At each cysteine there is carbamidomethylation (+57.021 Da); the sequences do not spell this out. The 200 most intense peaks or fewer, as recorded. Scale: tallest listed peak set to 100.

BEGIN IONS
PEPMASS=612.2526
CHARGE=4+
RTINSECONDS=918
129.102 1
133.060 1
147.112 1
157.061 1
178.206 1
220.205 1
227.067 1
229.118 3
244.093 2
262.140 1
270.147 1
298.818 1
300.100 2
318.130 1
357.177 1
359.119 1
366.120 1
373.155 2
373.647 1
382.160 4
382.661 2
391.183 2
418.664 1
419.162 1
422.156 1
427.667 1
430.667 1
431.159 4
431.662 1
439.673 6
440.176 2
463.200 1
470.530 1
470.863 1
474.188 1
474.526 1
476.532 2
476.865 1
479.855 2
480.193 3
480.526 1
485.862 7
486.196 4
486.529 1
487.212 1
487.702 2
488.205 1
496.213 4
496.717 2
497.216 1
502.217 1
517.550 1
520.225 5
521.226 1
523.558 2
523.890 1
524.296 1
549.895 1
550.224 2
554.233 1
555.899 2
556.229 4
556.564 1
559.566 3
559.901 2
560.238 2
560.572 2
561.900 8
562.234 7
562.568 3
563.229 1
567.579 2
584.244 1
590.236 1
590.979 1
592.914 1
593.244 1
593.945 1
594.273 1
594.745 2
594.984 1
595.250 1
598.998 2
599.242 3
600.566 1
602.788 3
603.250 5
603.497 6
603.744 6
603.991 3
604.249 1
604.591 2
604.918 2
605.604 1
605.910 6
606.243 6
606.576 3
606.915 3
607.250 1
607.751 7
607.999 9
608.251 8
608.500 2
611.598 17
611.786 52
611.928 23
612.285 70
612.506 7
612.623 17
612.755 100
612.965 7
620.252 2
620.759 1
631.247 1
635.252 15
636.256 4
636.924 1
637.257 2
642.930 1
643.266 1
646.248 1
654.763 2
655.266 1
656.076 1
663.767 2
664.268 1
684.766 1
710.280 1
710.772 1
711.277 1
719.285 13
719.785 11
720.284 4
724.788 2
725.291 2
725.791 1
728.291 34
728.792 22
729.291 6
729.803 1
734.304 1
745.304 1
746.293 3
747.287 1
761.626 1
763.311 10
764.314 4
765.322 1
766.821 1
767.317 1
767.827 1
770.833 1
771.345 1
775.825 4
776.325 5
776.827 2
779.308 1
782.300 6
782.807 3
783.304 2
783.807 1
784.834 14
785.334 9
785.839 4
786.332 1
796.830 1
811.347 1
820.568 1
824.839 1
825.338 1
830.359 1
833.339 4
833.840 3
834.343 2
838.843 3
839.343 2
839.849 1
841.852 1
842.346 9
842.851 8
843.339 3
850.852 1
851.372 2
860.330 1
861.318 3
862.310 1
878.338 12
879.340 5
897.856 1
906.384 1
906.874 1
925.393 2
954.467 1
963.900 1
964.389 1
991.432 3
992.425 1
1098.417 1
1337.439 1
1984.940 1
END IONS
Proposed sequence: ESHQENEDRNSELDQDEEDK (99%)
Mods: none | Calculated mass: 2444.9800 Da | Matched intensity: 43% | Order not shown by the fragments: E1-N6, D8-R9
Fragment ions: [(129.102, "y1-H2O"), (147.112, "y1"), (229.118, "int(LD)"), (244.093, "int(EN)"), (262.140, "y2"), (318.130, "y5 2+"), (357.177, "int(LDQ)"), (359.119, "int(NED)"), (373.155, "y6-H2O 2+"), (373.647, "y6-NH3 2+"), (382.160, "y6 2+"), (382.661, "y6 2+ 13C"), (391.183, "y3"), (418.664, "b7-H2O 2+"), (419.162, "b7-H2O 2+ 13C"), (427.667, "b7 2+"), (430.667, "y7-H2O 2+"), (431.159, "y7-NH3 2+"), (431.662, "y7-NH3 2+ 13C"), (439.673, "y7 2+"), (440.176, "y7 2+ 13C"), (485.862, "b12 3+"), (486.196, "b12 3+ 13C"), (486.529, "b12 3+ 13C2"), (487.212, "y8-H2O 2+"), (487.702, "y8-NH3 2+"), (488.205, "y8-NH3 2+ 13C"), (496.213, "y8 2+"), (496.717, "y8 2+ 13C"), (497.216, "y8 2+ 13C2"), (502.217, "y4-H2O"), (520.225, "y4"), (521.226, "y4 13C"), (523.558, "b13 3+"), (523.890, "b13 3+ 13C"), (561.900, "b14 3+"), (562.234, "b14 3+ 13C"), (562.568, "b14 3+ 13C2"), (563.229, "b9 2+"), (604.591, "b15 3+"), (607.751, "precursor-H2O 4+"), (607.999, "precursor-NH3 4+"), (608.251, "precursor-NH3 4+ 13C"), (608.500, "precursor-NH3 4+ 13C2"), (620.252, "b10 2+"), (620.759, "b10 2+ 13C"), (635.252, "y5"), (636.256, "y5 13C"), (637.257, "y5 13C2"), (642.930, "b16 3+"), (643.266, "b16 3+ 13C"), (654.763, "b11-H2O 2+"), (655.266, "b11-H2O 2+ 13C"), (663.767, "b11 2+"), (664.268, "b11 2+ 13C"), (719.285, "b12-H2O 2+"), (719.785, "b12-H2O 2+ 13C"), (720.284, "b12-H2O 2+ 13C2"), (725.291, "b6"), (728.291, "b12 2+"), (728.792, "b12 2+ 13C"), (729.291, "b12 2+ 13C2"), (745.304, "y6-H2O"), (763.311, "y6"), (764.314, "y6 13C"), (765.322, "y6 13C2"), (775.825, "b13-H2O 2+"), (776.325, "b13-NH3 2+"), (776.827, "b13-NH3 2+ 13C"), (784.834, "b13 2+"), (785.334, "b13 2+ 13C"), (785.839, "b13 2+ 13C2"), (833.339, "b14-H2O 2+"), (833.840, "b14-H2O 2+ 13C"), (834.343, "b14-H2O 2+ 13C2"), (842.346, "b14 2+"), (842.851, "b14 2+ 13C"), (860.330, "y7-H2O"), (861.318, "y7-NH3"), (878.338, "y7"), (879.340, "y7 13C"), (897.856, "b15-NH3 2+"), (906.384, "b15 2+"), (991.432, "y8")]

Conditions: Sample conditions: run type: standard. Fragment ions were generated by HCD. These are synthetic peptides, not a digest.